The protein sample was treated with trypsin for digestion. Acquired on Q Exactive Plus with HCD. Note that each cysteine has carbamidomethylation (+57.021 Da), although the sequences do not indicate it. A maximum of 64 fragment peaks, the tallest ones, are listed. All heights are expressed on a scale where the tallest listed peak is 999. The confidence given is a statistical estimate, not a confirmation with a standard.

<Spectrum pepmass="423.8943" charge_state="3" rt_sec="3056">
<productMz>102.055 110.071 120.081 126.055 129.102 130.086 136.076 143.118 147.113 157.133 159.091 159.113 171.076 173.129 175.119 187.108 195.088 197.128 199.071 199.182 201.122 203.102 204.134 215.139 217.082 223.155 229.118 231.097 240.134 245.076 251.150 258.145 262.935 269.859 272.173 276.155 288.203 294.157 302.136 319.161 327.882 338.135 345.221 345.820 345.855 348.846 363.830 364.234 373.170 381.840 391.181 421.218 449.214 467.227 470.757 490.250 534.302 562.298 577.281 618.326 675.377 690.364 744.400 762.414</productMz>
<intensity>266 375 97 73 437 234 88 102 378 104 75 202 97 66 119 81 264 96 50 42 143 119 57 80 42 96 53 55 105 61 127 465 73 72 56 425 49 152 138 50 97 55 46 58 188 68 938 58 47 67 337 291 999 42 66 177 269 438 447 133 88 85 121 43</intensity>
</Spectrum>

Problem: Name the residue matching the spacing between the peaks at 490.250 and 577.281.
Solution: The separation is 87.031, consistent with serine (S) at residue mass 87.032.

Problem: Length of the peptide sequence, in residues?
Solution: It contains 11 residues.

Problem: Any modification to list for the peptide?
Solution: No reportable modification.

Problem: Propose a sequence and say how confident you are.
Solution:
1. ESIHILSVDEK (confidence 99%)

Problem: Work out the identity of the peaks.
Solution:
147.11 → y_1
276.16 → y_2
391.18 → y_3
490.25 → y_4
577.28 → y_5
690.36 → y_6
470.76 → y_8 2+
217.08 → b_2
467.23 → b_4
129.10 → y_1-H2O
130.09 → y_1-NH3
258.15 → y_2-H2O
373.17 → y_3-H2O
199.07 → b_2-H2O
449.21 → b_4-H2O
562.30 → b_5-H2O
675.38 → b_6-H2O
762.41 → b_7-H2O
102.06 → a_1
159.11 → SV-CO internal
173.13 → SI-CO internal
187.11 → SV internal
201.12 → SI internal
223.16 → IH-CO internal
245.08 → DE internal
251.15 → IH internal
302.14 → SVD internal
364.23 → IHI internal
110.07 → immonium H

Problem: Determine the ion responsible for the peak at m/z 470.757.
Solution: The ion y_8 2+ accounts for m/z 470.757: the last 8 residues (HILSVDEK), charge 2+.